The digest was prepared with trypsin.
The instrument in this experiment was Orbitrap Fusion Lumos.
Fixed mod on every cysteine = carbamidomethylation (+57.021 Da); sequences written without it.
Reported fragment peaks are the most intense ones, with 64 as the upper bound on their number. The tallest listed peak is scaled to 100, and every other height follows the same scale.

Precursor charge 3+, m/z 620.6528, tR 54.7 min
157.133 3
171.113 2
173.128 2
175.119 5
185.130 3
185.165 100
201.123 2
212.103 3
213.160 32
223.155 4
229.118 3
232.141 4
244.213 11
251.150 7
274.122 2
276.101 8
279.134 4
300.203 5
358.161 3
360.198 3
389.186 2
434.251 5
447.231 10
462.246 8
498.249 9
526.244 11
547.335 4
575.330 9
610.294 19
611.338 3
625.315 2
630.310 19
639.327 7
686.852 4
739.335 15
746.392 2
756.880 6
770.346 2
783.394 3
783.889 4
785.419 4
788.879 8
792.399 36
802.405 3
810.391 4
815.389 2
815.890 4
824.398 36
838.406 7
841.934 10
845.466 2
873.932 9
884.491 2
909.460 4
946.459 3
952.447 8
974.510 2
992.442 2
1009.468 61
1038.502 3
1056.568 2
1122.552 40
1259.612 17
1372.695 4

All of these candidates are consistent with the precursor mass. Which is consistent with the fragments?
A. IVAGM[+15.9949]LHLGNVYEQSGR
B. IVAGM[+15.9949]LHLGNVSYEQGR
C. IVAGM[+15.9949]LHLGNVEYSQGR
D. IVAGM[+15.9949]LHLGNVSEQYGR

C
The number of matched b and y ions is 16 for A, 16 for B, 18 for C and 15 for D.

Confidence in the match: secure, 99%
Peak identities: [(185.17, "a2"), (1009.47, "y9"), (1122.55, "y10"), (792.40, "y15-CH4SO^2"), (824.40, "y15^2"), (213.16, "b2"), (610.29, "y5"), (630.31, "y11^2"), (1259.61, "y11"), (739.34, "y6"), (447.23, "y4"), (841.93, "y16-CH4SO^2"), (873.93, "y16^2"), (276.10, "internal AGM[+15.9949]"), (952.45, "y8"), (788.88, "y14^2"), (251.15, "internal LH"), (838.41, "y7"), (756.88, "y14-CH4SO^2"), (175.12, "y1"), (815.89, "y15-NH3^2"), (223.16, "internal LH-CO"), (232.14, "y2"), (686.85, "y12^2"), (1372.70, "y12"), (229.12, "internal VE"), (360.20, "y3"), (201.12, "internal VE-CO"), (815.39, "y15-H2O^2"), (992.44, "y9-NH3"), (171.11, "internal VA"), (389.19, "internal AGM[+15.9949]L")]